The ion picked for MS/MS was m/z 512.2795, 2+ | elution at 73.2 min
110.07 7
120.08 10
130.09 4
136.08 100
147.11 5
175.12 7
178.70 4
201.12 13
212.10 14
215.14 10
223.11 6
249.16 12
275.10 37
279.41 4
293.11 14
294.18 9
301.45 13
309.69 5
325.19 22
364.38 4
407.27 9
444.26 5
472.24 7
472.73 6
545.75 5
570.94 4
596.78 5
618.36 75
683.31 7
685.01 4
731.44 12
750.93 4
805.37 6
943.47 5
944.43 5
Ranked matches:
#1 (ac)-SYLPNLFK: 99%
Modified residues: acetylation on the N-terminus | Formula: C50H74N10O13 | Calculated monoisotopic mass: 1022.5437 Da | Precursor error: +0.7 ppm | Explained intensity: 69% | Cleavages seen: 5 of 7 | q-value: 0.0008 | Protein: Cytosolic non-specific dipeptidase isoform X1 (cndp2, A0AC58HXJ6) | Position in protein: 2-9 | Organism: Danio rerio | Measured neutral mass: 1022.544 Da
Peak assignments:
mz,ion
147.11,y1+ +K
294.18,y2+ +F
407.27,y3+ +L
618.36,y5+ +PN
309.69,y5++
731.44,y6+ +L
293.11,b2+ +(ac)-SY
130.09,y1-NH3+
275.10,b2-H2O+
212.10,internal PN
325.19,internal LPN
120.08,imm(F)
136.08,imm(Y)

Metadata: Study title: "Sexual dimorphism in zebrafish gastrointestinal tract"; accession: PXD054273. Source species: Danio rerio. Sample details: material: gastrointestinal tract. Peptides were generated by digestion with trypsin. Acquired on Q Exactive HF with HCD.